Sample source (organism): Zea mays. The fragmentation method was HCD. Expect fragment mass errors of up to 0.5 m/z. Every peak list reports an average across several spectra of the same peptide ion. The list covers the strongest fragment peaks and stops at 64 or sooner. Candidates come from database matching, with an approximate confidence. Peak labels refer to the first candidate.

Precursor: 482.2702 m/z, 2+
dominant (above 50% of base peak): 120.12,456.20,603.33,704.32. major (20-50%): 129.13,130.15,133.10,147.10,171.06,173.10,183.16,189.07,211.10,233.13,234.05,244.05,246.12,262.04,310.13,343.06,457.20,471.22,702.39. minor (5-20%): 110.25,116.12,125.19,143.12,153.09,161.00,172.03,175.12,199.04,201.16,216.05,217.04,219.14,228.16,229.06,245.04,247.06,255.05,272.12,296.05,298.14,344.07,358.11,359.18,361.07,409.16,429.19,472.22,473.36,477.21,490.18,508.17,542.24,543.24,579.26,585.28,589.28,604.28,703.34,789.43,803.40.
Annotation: imm. F (120.12), y1-H2O (129.13), a1 (133.10), y1 (147.10), y2-H2O (228.16), a2 (234.05), b2-H2O (244.05), y2 (246.12), b2 (262.04), b3-H2O (343.06), y3 (359.18), b3 (361.07), y4 (456.20), prec-H2O 2+ (473.36), b4-H2O (490.18), b4 (508.17), y5 (603.33), y5 iso1 (604.28), y6 (702.39), y6 iso1 (703.34), a7 (789.43), y7 (803.40)
Suggested sequence: C(cam)TVFPLVK - 99%
Modified residues: carbamidomethylation on C1; Chemical formula: C45H74N10O11S; Theoretical neutral mass: 962.5259 Da; Cleavages seen: 7 of 7; Order not fixed by the main ion series: none